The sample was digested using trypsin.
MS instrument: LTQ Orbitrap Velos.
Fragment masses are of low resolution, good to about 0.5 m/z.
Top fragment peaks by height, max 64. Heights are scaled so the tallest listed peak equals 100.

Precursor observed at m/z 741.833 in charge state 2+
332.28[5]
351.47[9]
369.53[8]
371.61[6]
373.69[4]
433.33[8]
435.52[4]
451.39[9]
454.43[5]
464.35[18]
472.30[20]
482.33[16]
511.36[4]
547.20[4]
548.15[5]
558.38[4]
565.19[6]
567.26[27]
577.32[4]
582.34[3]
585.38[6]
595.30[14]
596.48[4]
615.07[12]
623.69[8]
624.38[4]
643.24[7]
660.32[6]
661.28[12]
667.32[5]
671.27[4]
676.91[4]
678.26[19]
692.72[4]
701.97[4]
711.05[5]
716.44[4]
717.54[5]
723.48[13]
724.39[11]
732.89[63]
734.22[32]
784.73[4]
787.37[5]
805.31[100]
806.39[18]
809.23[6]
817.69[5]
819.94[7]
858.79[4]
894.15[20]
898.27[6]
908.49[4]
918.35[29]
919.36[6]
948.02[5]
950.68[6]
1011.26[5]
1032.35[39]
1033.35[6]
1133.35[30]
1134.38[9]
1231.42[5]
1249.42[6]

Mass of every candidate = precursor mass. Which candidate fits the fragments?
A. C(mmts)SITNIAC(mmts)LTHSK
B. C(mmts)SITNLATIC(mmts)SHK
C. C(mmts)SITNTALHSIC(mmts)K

A.

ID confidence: 99%
Fragment assignments: 805.31: y7+ | 732.89: precursor-H2O++ | 1032.35: y9+ | 734.22: y6+ | 1133.35: y10+ | 918.35: y8+ | 567.26: y5-H2O+ or y10++ | 472.30: y4+ | 678.26: b6+ | 806.39: y7+ 13C | 661.28: b6-NH3+ | 1134.38: y10+ 13C | 433.33: b4-H2O+ | 1033.35: y9+ 13C | 898.27: b8+ | 585.38: y5+ | 919.36: y8+ 13C | 1249.42: b11+ | 565.19: b5+ | 787.37: y7-H2O+ | 548.15: b5-NH3+ | 1231.42: b11-H2O+ | 1011.26: b9+ | 667.32: y12++ | 547.20: b5-H2O+